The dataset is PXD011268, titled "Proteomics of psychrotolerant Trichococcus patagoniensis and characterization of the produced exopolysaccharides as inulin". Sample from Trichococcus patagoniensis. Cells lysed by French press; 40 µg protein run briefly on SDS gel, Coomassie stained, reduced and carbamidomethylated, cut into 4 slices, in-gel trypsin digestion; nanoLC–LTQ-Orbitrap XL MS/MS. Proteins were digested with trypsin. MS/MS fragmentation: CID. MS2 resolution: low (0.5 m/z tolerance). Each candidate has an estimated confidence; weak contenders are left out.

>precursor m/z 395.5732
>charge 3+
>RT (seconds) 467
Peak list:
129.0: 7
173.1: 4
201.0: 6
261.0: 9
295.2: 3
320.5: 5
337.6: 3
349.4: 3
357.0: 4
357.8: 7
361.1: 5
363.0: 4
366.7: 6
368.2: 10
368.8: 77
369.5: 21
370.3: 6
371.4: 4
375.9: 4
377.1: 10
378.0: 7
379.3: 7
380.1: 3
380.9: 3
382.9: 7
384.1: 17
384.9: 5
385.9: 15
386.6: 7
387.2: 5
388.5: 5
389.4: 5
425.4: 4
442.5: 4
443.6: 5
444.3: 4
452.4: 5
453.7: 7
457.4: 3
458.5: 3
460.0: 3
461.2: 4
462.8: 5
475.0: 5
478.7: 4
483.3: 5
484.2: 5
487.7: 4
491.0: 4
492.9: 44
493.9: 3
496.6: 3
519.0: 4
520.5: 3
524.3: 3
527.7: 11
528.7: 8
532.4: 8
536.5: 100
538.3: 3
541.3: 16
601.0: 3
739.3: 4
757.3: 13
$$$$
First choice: ISVKPAKAENK (prob. 0.99)
Mass error: +4.5 ppm | Matched intensity: 33% | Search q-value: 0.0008 | From protein: ATP-dependent Clp protease ATP-binding subunit ClpC (C8U37_12244, A0A2T5IC84) | Order taken from the database: V3-K4, P5-K7, A8-E9, N10-K11
Fragment ions: 261.0 -> y2, 461.2 -> y4, 757.3 -> y7, 492.9 -> y9^2, 536.5 -> y10^2, 201.0 -> b2, 173.1 -> a2, 527.7 -> y10-NH3^2 or y10-H2O^2